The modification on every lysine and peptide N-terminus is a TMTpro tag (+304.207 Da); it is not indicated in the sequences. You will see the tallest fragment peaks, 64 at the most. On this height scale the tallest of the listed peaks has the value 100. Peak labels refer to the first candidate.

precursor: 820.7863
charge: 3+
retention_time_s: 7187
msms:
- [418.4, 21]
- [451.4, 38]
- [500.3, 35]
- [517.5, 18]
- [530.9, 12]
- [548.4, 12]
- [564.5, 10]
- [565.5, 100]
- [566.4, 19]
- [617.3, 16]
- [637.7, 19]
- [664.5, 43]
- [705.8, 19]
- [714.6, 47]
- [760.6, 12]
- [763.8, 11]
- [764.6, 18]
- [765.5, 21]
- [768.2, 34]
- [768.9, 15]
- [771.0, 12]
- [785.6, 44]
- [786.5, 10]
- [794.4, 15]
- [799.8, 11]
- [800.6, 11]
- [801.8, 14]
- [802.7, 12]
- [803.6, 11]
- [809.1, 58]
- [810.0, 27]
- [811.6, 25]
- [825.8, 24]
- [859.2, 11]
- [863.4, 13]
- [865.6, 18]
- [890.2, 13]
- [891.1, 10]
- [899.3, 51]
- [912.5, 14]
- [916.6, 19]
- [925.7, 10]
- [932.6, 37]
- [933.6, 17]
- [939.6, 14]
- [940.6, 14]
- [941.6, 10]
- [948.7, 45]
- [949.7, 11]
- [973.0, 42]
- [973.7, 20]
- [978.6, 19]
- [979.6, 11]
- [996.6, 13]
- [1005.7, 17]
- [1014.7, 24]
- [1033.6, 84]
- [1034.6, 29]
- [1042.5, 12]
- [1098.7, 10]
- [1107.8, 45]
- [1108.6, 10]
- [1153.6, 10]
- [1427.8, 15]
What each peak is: 451.4 = y1 +K | 565.5 = y2 +N | 664.5 = y3 +V | 811.6 = y4 +F | 940.6 = y5 +E | 1427.8 = y9 | 714.6 = y9^2 | 916.6 = y13^2 | 973.7 = y14^2 +N | 418.4 = b1 +L | 785.6 = b5 | 932.6 = b6 +F | 1033.6 = b7 +T | 825.8 = b12^2 | 899.3 = b13^2 +F | 948.7 = b14^2 +V | 548.4 = y2-NH3 | 890.2 = b13-H2O^2 | 939.6 = b14-H2O^2 | 996.6 = b15-H2O^2 | 1005.7 = b15^2 or a7 | 566.4 = y2 isotope | 786.5 = b5 isotope | 933.6 = b6 isotope | 941.6 = y5 isotope | 1034.6 = b7 isotope
Leading candidate: LPNGVFTPDFQEFVNK (prob. 0.99)
Modified residues: only the fixed ones | Error: +1.0 ppm | Order taken from the database: G4-V5, P8-Q11

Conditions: Organism(s): Homo sapiens. Recorded for this sample: strain: HEK293T; material: cultured cells; extract: AHA-labelled newly synthesized proteins, streptavidin enrichment. The proteins had been digested by trypsin. Spectra were recorded on Orbitrap Fusion Lumos using CID fragmentation. MS2 resolution: low (0.5 m/z tolerance).